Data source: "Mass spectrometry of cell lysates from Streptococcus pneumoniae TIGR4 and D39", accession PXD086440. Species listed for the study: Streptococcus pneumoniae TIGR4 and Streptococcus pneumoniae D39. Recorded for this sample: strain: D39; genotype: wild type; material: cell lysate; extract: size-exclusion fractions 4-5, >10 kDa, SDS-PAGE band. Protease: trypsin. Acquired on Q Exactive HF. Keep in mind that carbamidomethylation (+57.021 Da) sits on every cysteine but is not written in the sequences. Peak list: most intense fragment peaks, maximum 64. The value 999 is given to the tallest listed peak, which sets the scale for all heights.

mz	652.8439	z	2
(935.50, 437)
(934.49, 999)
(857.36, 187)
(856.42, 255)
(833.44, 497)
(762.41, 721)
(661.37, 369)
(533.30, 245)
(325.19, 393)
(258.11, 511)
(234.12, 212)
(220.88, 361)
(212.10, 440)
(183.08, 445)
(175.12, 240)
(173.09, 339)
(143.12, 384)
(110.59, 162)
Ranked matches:
- EAGITATQATVSR (prob. 0.99)
Chemical formula: C53H93N17O21; Theoretical neutral mass: 1303.6732 Da; Intensity explained: 61%; Source protein: Arginine repressor (ahrC, A0A0B7LNR7); Organism: Streptococcus pneumoniae; Observed mass: 1303.673 Da
Peak assignments: a2 at 173.09 | y1 at 175.12 | b2-H2O at 183.08 | b3 at 258.11 | y5 at 533.30 | y6 at 661.37 | y7 at 762.41 | y8 at 833.44 | y9 at 934.49